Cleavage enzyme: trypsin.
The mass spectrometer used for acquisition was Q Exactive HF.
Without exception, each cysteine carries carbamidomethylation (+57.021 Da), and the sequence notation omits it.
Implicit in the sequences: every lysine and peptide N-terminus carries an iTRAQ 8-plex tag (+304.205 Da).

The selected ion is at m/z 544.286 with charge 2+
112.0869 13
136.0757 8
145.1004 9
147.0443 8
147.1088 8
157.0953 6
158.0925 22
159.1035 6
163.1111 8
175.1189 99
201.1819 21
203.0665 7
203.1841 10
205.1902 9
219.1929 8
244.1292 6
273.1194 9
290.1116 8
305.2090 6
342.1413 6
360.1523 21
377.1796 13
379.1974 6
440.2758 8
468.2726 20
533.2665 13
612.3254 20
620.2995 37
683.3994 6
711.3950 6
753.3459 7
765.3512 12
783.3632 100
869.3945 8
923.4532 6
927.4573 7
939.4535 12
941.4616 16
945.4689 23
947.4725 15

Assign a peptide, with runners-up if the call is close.
YSGVSDR
Estimated probability: 0.95

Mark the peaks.
y1: 175.1189
y3: 377.1796
y5: 533.2665
y6: 620.2995
b1: 468.2726
b3: 612.3254
b4: 711.3950
y1-17: 158.0925
y2-17: 273.1194
y3-17: 360.1523
a1: 440.2758
a4: 683.3994
int. GV: 157.0953
int. SD: 203.0665
int. SGV: 244.1292
immonium R-17: 112.0869
immonium Y: 136.0757

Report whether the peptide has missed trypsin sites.
No, none.

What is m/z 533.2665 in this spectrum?
m/z 533.2665: y5, the last 5 residues (GVSDR), charge 1+.

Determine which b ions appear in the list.
b1, b3 and b4.